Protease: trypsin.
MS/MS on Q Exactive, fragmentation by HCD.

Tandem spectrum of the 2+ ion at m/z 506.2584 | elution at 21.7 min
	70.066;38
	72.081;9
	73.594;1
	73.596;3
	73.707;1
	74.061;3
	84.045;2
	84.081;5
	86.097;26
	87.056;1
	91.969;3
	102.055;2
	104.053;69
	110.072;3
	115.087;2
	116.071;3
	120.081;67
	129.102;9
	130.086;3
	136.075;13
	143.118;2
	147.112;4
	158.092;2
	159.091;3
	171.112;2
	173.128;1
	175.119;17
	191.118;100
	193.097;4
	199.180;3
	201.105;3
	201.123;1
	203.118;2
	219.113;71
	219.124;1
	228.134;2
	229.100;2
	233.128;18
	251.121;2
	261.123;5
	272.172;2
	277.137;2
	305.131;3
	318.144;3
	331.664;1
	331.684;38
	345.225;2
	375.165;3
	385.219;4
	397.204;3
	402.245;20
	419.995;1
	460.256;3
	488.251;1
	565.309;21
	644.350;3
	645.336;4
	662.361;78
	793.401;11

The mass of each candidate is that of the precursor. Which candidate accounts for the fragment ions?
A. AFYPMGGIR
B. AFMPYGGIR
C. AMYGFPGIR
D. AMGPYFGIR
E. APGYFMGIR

Selected: B, AFMPYGGIR.

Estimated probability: 0.99
Peak assignments: 191.12 is a2; 662.36 is y6; 219.11 is b2; 104.05 is imm. M; 120.08 is imm. F; 70.07 is imm. P; 331.68 is y6++; 86.10 is imm. L/I; 565.31 is y5; 402.25 is y4; 233.13 is internal-PY-CO; 175.12 is y1; 136.08 is imm. Y; 793.40 is y7; 261.12 is internal-PY; 385.22 is y4-NH3; 645.34 is y6-NH3; 318.14 is internal-PYG; 397.20 is y7++; 201.11 is internal-MP-CO; 375.17 is internal-PYGG; 229.10 is internal-MP; 143.12 is internal-GI-CO; 158.09 is y1-NH3; 345.23 is y3; 228.13 is internal-GGI; 171.11 is internal-GI; 488.25 is internal-PYGGI